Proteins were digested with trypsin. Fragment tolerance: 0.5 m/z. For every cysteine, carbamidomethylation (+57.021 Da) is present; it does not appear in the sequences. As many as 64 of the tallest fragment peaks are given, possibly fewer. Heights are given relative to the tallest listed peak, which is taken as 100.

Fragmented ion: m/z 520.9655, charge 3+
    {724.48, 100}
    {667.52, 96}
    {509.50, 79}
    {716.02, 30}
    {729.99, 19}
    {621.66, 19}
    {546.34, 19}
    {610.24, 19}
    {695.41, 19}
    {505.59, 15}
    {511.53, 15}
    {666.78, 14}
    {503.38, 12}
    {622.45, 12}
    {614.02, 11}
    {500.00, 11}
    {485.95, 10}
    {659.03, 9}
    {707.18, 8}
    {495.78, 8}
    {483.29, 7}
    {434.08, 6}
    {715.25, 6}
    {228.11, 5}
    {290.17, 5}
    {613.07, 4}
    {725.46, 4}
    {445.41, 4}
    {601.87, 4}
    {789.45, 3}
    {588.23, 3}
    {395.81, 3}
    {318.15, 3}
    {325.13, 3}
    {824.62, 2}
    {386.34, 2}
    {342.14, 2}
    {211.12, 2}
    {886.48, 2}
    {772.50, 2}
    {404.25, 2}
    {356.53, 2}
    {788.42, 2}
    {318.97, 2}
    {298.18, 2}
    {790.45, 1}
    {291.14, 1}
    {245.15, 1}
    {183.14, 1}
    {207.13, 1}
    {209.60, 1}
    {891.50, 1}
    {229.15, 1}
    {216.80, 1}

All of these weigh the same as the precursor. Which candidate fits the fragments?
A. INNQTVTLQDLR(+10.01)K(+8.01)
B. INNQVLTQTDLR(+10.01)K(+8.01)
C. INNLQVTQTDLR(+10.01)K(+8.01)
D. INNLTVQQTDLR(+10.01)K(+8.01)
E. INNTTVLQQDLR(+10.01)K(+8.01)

Answer: A, INNQTVTLQDLR(+10.01)K(+8.01).

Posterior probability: 99%
Explained peaks: 724.48 (y12++) | 667.52 (y11++) | 546.34 (y9++) | 610.24 (y10++) | 495.78 (y8++) | 228.11 (b2) | 445.41 (y11+++) | 395.81 (y6++) | 386.34 (b7++) | 342.14 (b3) | 211.12 (b2-NH3) | 891.50 (y7)